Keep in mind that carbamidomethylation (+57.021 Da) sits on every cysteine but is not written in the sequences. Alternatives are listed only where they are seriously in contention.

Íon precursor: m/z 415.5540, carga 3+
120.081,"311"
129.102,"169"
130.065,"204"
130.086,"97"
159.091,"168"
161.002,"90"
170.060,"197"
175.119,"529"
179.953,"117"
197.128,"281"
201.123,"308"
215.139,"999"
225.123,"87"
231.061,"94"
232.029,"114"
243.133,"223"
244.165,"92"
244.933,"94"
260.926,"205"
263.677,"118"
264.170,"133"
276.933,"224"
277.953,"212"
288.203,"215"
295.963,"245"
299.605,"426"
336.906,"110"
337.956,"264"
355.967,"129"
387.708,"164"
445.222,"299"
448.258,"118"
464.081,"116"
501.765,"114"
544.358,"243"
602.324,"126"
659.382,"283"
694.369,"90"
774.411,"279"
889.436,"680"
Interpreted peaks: 175.12 [y1]; 288.20 [y2]; 544.36 [y4]; 659.38 [y5]; 774.41 [y6]; 387.71 [y6²⁺]; 889.44 [y7]; 445.22 [y7²⁺]; 501.77 [y8²⁺]; 243.13 [b2]; 264.17 [y4-NH3²⁺]; 225.12 [b2-H2O]; 215.14 [a2]; 231.06 [int DD]
Rank 1: LEIDDDQKLR [99%]
Modified residues: none
Precursor mass error: -0.5 ppm
Intensity explained: 48%
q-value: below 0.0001
Observed mass: 1243.640 Da
Residues whose order the peaks leave open: L1-E2, Q7-K8

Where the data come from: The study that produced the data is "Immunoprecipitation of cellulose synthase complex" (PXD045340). Origin (species): Arabidopsis thaliana. The sample: material: seedlings; genotype: expressing LTi6b-GFP; treatment: control bait LTi6b-GFP; time: 10 days old; extract: GFP-Trap immunoprecipitation, on-bead trypsin digest. Proteolysis was carried out with trypsin. MS2 spectra: HCD, acquired on Q Exactive.